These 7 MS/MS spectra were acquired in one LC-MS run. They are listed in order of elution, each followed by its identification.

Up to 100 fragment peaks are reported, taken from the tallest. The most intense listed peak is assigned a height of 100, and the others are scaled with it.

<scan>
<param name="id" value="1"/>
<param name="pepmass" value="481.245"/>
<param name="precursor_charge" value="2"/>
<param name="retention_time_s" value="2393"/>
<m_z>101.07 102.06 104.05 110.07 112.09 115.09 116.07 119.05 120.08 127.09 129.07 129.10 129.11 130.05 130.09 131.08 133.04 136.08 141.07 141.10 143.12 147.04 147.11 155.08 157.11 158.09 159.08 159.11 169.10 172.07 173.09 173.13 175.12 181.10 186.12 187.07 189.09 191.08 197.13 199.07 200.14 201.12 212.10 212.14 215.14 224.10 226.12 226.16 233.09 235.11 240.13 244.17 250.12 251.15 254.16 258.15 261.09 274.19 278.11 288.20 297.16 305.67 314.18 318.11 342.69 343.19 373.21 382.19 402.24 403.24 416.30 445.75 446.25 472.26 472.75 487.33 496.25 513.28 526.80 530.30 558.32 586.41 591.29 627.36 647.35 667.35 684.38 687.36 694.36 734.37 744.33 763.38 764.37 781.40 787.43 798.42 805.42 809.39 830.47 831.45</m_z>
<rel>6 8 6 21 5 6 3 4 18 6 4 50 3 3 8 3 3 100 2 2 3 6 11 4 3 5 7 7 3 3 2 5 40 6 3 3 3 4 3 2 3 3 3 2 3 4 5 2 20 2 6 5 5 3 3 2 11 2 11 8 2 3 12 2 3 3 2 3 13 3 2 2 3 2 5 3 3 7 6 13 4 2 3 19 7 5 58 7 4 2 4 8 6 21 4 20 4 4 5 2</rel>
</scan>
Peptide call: YNGPQNLR
Estimated probability: 99%
Cleavages seen: 6 of 7
Peaks accounted for: 136.08 [immonium Y], 684.38 [y6], 175.12 [y1], 781.40 [y7-NH3], 798.42 [y7], 627.36 [y5], 530.30 [y4], 314.18 [y5²⁺], 261.09 [b2-NH3], 278.11 [b2], 288.20 [y2], 513.28 [y4-NH3], 101.07 [immonium Q], 127.09 [internal-GP-CO], 158.09 [y1-NH3], 667.35 [y6-NH3], 112.09 [immonium R-NH3], 226.12 [internal-PQ], 250.12 [a2], 155.08 [internal-GP], 172.07 [internal-NG], 305.67 [y5-NH3²⁺], 342.69 [y6²⁺], 129.11 [immonium R], 157.11 [y1-H2O], 318.11 [b3-NH3]

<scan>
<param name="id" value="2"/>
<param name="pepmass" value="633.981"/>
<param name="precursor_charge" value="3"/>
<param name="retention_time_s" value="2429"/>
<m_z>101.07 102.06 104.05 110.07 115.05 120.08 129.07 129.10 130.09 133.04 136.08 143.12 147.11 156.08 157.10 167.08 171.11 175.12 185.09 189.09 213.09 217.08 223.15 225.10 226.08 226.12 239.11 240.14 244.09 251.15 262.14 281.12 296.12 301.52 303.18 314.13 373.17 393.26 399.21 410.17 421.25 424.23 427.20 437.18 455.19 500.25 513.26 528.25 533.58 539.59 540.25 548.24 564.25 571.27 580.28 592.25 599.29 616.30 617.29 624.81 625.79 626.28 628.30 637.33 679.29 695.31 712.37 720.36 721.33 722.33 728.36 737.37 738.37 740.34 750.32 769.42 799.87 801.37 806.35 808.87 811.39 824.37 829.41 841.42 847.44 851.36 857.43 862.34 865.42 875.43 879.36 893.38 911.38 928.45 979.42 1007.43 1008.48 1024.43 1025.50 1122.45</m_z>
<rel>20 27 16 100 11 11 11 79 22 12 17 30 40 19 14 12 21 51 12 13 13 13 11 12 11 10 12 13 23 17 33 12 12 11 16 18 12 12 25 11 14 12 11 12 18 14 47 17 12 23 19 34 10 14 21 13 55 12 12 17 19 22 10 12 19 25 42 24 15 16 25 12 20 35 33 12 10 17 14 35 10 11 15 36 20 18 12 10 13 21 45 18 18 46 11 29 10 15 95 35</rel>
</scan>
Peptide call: GLLHSETHPSEIAESHR
Estimated probability: 99%
Cleavages seen: 13 of 16
Peaks accounted for: 110.07 [immonium H], 1025.50 [y9], 599.29 [y5], 175.12 [y1], 513.26 [y9²⁺], 928.45 [y8], 712.37 [y6], 841.42 [y7], 808.87 [y14²⁺], 740.34 [y13²⁺], 143.12 [a2], 102.06 [immonium E], 399.21 [y3], 720.36 [b7-H2O], 539.59 [y14³⁺], 875.43 [b8], 171.11 [b2], 847.44 [a8], 738.37 [b7], 314.13 [internal-PSE], 455.19 [internal-HSET], 528.25 [y4], 421.25 [b4], 865.42 [y15²⁺], 857.43 [b8-H2O], 393.26 [a4], 296.12 [internal-PSE-H2O], 637.33 [b6], 628.30 [precursor-NH3³⁺], 799.87 [y14-H2O²⁺], 1008.48 [y9-NH3]
Further peaks fit a co-eluting peptide: RFEDMAEQDK, charge 2, m/z 634.78; its peaks: 147.11 [y1], 262.14 [y2], 548.24 [b4], 679.29 [b5], 750.32 [b6], 879.36 [b7], 1007.43 [b8], 1122.45 [b9]

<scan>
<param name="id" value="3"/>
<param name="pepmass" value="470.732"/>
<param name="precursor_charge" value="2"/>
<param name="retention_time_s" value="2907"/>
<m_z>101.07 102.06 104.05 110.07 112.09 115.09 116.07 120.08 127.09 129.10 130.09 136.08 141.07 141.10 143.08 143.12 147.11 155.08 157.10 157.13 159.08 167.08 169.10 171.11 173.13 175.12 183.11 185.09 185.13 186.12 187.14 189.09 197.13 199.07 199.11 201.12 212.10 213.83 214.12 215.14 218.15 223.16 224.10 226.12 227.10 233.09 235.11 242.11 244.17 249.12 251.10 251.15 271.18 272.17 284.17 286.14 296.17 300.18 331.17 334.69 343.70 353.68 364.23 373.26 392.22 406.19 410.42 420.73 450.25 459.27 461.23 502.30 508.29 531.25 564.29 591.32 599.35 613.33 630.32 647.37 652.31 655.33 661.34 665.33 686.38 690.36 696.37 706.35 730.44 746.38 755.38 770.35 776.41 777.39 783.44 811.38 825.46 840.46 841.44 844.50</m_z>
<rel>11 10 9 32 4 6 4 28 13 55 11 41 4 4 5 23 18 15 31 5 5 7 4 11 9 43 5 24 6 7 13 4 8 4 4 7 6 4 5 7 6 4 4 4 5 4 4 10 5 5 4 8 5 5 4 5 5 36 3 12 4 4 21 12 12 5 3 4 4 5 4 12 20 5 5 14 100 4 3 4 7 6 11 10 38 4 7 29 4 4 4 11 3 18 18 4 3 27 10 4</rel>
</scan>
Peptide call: VADM[Oxidation]GYLR
Estimated probability: 90%
Cleavages seen: 4 of 7
Peaks accounted for: 175.12 [y1], 136.08 [immonium Y], 706.35 [y6-CH4SO], 143.12 [a2], 508.29 [y4], 777.39 [y7-CH4SO], 591.32 [y5-CH4SO], 171.11 [b2], 770.35 [y6], 104.05 [immonium M], 655.33 [y5], 286.14 [b3], 271.18 [y2-NH3], 112.09 [immonium R-NH3]

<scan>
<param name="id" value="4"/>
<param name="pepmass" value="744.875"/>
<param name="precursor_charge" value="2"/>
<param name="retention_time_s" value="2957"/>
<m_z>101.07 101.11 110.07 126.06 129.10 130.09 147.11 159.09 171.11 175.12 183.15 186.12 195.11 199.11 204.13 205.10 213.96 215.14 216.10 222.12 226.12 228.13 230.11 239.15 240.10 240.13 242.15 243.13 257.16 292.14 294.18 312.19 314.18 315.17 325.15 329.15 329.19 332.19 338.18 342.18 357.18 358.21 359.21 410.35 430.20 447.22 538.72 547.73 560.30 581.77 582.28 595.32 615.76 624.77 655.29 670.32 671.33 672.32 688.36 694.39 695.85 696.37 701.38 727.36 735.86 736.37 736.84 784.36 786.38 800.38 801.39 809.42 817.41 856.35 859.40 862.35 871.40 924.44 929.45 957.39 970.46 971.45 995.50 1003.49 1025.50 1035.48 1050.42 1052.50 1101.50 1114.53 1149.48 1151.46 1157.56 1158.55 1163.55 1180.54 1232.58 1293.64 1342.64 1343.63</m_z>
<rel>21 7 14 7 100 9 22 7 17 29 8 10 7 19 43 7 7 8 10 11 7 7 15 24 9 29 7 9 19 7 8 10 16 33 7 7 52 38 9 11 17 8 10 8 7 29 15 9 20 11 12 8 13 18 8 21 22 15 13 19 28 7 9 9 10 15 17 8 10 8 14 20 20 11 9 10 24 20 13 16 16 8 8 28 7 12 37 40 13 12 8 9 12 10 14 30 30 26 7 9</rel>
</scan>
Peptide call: KQTQWEQLDQGK
Estimated probability: 99%
Cleavages seen: 10 of 11
Peaks accounted for: 129.10 [y1-H2O], 204.13 [y2], 332.19 [y3], 315.17 [y3-NH3], 1232.58 [y10], 240.13 [b2-NH3], 447.22 [y4], 1003.49 [y8], 239.15 [b2-H2O], 147.11 [y1], 671.33 [y6-NH3], 101.07 [immonium Q], 817.41 [y7], 560.30 [y5], 257.16 [b2], 357.18 [internal-QLD], 314.18 [y3-H2O], 672.32 [y11-NH3²⁺], 736.37 [precursor-NH3²⁺], 801.39 [b6], 929.45 [b7], 688.36 [y6], 1157.56 [b9], 1114.53 [y9-NH3], 735.86 [precursor-H2O²⁺], 186.12 [y2-H2O], 130.09 [y1-NH3], 1343.63 [y11-NH3], 800.38 [y7-NH3], 784.36 [b6-NH3], 358.21 [b3], 1342.64 [b11], 159.09 [immonium W], 101.11 [a1], 430.20 [y4-NH3], 1025.50 [b8-NH3]

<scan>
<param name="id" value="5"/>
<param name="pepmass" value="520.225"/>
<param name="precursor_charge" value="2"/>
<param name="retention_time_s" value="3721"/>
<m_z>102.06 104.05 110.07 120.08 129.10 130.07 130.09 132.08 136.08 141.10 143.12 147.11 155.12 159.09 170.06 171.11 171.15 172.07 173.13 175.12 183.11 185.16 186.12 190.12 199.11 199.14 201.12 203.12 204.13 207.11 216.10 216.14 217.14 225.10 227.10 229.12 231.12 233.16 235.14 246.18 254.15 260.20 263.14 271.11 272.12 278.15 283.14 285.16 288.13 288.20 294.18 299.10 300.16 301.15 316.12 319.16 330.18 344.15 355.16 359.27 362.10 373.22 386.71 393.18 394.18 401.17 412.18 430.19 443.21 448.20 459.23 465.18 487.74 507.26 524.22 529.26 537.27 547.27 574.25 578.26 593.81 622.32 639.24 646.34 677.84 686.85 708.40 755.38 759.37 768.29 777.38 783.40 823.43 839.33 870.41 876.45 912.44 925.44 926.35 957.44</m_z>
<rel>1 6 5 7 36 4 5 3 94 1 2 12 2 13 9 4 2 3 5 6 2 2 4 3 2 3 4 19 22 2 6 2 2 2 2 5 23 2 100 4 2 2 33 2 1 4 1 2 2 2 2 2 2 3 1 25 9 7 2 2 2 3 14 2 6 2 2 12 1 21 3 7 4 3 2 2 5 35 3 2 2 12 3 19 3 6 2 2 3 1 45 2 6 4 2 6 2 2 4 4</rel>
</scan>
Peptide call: LSAEDMDMK
Estimated probability: 90%
Cleavages seen: 8 of 8
Peaks accounted for: 129.10 [y1-H2O], 147.11 [y1], 104.05 [immonium M], 130.09 [y1-NH3], 173.13 [a2], 278.15 [y2], 201.12 [b2], 926.35 [y8], 839.33 [y7], 639.24 [y5], 393.18 [y3], 524.22 [y4], 183.11 [b2-H2O], 254.15 [b3-H2O], 768.29 [y6], 102.06 [immonium E]

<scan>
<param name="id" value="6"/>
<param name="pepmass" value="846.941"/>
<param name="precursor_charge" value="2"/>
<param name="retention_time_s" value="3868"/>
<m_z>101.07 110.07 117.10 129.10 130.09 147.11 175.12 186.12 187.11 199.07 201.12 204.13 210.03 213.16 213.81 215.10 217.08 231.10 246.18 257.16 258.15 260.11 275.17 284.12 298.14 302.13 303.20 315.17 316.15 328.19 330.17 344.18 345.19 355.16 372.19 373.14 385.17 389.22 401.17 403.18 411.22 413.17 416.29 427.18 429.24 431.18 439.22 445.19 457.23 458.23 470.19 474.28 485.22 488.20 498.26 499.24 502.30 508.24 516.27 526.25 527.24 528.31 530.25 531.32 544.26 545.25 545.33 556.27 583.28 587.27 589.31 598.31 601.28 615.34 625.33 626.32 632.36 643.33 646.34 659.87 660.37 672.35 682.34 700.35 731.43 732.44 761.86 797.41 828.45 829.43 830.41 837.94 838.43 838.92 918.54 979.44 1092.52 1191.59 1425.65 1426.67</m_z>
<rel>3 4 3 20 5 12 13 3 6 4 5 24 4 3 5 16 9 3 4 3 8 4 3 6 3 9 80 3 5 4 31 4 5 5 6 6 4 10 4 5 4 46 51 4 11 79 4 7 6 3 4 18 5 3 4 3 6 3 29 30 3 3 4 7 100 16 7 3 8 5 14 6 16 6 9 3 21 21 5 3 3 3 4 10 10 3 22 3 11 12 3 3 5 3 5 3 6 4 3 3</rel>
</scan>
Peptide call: VC[Carbamidomethyl]DGTNKGFIVINQK
Estimated probability: 90%
Cleavages seen: 10 of 14
Peaks accounted for: 129.10 [y1-H2O], 147.11 [y1], 389.22 [y3], 258.15 [y2-NH3], 372.19 [y3-NH3], 1092.52 [b10], 502.30 [y4], 130.09 [y1-NH3], 918.54 [y8], 838.43 [precursor-NH3²⁺], 260.11 [b2], 1191.59 [b11], 275.17 [y2], 979.44 [b9], 660.37 [y12²⁺ isotope], 837.94 [precursor-H2O²⁺], 797.41 [y14²⁺], 257.16 [y2-H2O], 101.07 [immonium Q], 659.87 [y12²⁺]

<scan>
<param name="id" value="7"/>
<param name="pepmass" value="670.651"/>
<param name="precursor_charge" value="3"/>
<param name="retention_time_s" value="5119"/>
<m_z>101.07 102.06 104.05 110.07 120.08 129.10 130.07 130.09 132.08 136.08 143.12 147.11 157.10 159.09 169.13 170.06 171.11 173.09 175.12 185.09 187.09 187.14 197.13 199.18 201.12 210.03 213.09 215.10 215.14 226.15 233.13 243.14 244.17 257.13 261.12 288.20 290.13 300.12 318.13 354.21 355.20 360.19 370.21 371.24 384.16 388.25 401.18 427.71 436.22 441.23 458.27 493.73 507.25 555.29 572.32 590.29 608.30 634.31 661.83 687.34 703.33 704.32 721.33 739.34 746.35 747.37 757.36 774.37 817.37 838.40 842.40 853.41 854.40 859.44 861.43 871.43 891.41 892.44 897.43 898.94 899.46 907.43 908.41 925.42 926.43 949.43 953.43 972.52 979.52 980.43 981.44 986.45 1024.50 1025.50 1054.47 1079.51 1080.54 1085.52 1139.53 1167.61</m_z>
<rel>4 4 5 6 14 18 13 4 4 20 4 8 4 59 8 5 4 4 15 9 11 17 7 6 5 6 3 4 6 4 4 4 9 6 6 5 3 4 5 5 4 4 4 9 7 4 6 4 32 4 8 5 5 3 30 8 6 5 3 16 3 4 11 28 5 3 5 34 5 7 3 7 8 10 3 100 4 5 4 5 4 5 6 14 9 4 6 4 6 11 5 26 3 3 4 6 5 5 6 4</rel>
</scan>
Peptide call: KNTYTMWVDPSDNSPVR
Estimated probability: 99%
Cleavages seen: 13 of 16
Peaks accounted for: 871.43 [y8], 159.09 [immonium W], 774.37 [y7], 436.22 [y8²⁺], 572.32 [y5], 739.34 [b6], 986.45 [y9], 136.08 [immonium Y], 687.34 [y6], 175.12 [y1], 925.42 [b7], 721.33 [b6-H2O], 371.24 [y3], 185.09 [internal-PS], 169.13 [internal-PV-CO], 458.27 [y4], 854.40 [y8-NH3], 590.29 [b5-H2O], 853.41 [y8-H2O], 197.13 [internal-PV], 608.30 [b5], 1139.53 [b9], 401.18 [internal-WVD], 104.05 [immonium M], 354.21 [y3-NH3], 507.25 [b4], 1085.52 [y10], 493.73 [y9²⁺], 318.13 [internal-MW], 300.12 [internal-DPS], 897.43 [a7], 427.71 [y8-NH3²⁺], 215.10 [internal-VD], 157.10 [internal-PS-CO], 243.14 [b2], 213.09 [internal-DP], 290.13 [internal-MW-CO], 555.29 [y5-NH3]

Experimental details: This one is from Dreissena rostriformis bugensis. Experimental condition: material: digestive gland. Digestion enzyme: trypsin. These spectra were measured on Q Exactive HF-X.